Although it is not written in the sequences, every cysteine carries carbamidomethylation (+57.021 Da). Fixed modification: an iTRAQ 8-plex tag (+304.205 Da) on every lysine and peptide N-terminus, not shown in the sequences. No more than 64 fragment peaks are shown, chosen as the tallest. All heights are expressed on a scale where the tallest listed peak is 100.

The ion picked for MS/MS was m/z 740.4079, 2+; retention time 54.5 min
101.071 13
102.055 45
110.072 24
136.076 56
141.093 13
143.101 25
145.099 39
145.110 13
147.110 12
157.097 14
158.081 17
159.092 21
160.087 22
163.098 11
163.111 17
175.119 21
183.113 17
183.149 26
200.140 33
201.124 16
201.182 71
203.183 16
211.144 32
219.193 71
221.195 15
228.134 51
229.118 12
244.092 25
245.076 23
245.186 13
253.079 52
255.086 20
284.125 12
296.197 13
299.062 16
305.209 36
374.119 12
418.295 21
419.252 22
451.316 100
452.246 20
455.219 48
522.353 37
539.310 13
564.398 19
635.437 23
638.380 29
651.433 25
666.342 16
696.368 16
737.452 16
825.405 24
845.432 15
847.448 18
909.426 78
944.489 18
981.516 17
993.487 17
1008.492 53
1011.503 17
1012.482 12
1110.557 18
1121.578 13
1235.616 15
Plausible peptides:
#1 M[Oxidation]VDNEVLNIL: more likely than not
What each peak is:
m/z 102.055: immonium E
m/z 245.186: y2
m/z 305.209: intact tag
m/z 452.246: b1
m/z 666.342: b3
m/z 845.432: b5-64
m/z 909.426: b5
m/z 1008.492: b6
m/z 1121.578: b7
m/z 1235.616: b8

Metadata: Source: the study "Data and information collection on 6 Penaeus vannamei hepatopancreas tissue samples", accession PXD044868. Origin (species): Penaeus vannamei. Sample conditions: material: hepatopancreas; treatment: white spot syndrome virus infection; time: 12 h post infection. Peptides were produced with trypsin as the protease. Instrument of acquisition: Q Exactive HF.